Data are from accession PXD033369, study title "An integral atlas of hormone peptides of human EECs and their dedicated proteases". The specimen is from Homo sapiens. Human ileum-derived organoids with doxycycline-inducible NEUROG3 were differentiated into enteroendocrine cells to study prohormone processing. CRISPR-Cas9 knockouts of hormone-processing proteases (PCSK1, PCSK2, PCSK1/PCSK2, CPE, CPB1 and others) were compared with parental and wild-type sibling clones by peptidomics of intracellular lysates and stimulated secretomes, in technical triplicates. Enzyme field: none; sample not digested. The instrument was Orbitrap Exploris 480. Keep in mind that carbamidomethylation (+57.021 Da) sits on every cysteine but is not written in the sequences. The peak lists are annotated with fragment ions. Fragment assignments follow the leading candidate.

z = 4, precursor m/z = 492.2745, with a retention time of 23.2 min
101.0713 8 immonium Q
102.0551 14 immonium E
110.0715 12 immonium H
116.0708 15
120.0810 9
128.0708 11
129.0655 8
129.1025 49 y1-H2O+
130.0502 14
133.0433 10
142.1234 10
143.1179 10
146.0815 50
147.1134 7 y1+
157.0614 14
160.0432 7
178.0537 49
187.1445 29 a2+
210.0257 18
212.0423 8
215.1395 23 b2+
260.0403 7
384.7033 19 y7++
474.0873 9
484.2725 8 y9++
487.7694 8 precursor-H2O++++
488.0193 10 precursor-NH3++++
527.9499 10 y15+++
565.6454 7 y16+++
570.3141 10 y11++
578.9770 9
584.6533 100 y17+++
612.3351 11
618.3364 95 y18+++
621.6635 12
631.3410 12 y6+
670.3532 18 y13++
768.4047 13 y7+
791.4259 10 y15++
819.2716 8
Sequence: LTGLNKAETAAKHGEAQVK (0.99)
Formula: C84H144N26O28; Share of listed intensity explained: 61%; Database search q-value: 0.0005; Order not fixed by the main ion series: N5-K6, A7-E8, T9-A10, A11-K12, G14-V18